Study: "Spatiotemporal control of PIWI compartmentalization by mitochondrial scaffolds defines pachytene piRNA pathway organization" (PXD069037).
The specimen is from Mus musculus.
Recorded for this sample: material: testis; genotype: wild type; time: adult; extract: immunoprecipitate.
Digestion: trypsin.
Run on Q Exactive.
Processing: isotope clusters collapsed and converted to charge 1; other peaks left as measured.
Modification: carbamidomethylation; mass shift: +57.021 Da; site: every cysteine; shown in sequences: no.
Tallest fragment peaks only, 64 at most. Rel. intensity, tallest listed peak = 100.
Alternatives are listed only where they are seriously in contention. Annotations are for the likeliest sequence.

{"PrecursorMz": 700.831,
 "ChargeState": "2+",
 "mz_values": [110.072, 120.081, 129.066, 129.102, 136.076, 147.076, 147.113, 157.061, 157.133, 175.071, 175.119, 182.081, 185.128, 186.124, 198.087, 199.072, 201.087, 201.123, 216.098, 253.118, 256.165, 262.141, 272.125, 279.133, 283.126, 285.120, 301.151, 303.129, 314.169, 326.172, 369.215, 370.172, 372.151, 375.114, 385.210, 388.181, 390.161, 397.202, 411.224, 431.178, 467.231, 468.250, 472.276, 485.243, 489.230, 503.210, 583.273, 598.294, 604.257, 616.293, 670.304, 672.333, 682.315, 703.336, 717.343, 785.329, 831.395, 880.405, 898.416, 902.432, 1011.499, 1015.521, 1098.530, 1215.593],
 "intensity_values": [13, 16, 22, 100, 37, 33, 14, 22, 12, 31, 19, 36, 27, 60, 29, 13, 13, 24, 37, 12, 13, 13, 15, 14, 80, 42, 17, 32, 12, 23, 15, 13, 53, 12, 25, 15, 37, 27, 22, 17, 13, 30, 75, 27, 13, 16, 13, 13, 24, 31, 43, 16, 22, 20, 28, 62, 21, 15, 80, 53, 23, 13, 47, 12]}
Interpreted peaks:
* 182.081 = y1 +Y
* 283.126 = y2 +T
* 411.224 = y3 +K
* 468.250 = y4 +G
* 583.273 = y5 +D
* 670.304 = y6 +S
* 785.329 = y7 +D
* 898.416 = y8 +L
* 1011.499 = y9 +L
* 1098.530 = y10 +S
* 175.071 = b2 +SS
* 303.129 = b3 +Q
* 390.161 = b4 +S
* 880.405 = y8-H2O
* 157.061 = b2-H2O
* 285.120 = b3-H2O
* 372.151 = b4-H2O
* 147.076 = a2
* 186.124 = int(GK)
* 198.087 = int(SQ-H2O)
* 201.123 = int(SL)
* 216.098 = int(SQ)
* 301.151 = int(DGK)
* 375.114 = int(DSDG)
* 388.181 = int(SDGK)
* 431.178 = int(LDSD)
* 136.076 = Y immonium
Proposed peptide: SSQSLLDSDGKTY [very high]
Monoisotopic mass: 1399.6467 Da; Explained intensity: 53%; Backbone bonds with an ion: 11 of 12; Cleavage: one end was not made by the enzyme